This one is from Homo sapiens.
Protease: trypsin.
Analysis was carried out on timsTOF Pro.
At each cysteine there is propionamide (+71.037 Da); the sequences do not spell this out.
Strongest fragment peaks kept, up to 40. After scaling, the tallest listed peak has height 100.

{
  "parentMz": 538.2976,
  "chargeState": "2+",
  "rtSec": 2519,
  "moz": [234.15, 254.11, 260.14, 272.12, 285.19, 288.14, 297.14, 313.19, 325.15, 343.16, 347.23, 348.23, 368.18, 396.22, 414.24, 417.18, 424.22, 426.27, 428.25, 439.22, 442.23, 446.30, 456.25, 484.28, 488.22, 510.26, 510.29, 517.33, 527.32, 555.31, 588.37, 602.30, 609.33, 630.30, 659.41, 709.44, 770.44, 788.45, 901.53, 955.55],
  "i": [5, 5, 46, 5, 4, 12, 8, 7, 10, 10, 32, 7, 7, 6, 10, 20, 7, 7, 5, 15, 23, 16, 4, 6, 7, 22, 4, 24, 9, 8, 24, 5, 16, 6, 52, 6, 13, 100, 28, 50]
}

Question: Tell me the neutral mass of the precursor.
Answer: 1074.581 Da = 2 × (m/z − 1.00728).

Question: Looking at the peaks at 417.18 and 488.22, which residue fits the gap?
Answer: The residue mass of alanine (A) is 71.04, which matches the gap of 71.04.

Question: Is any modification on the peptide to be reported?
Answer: No modifications to list.

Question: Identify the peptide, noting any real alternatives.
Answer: CLEAAAVLSK
ID confidence: 99%
Competing matches: none in contention

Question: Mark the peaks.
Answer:
234.15	y2 +SK
347.23	y3 +L
446.30	y4 +V
517.33	y5 +A
588.37	y6 +A
659.41	y7 +A
788.45	y8 +E
901.53	y9 +L
288.14	b2 +CL
417.18	b3 +E
488.22	b4 +A
630.30	b6 +AA
770.44	y8-18
260.14	a2
254.11	internal EAA-18
272.12	internal EAA
313.19	internal AAAV
343.16	internal EAAA

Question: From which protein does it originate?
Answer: Pyruvate dehydrogenase E1 component subunit beta, mitochondrial (PDHB, P11177), residues 249 to 258.

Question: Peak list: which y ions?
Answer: y2, y3, y4, y5, y6, y7, y8 and y9.

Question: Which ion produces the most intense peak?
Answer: m/z 788.45 is due to y8, that is, the last 8 residues (EAAAVLSK), charge 1+.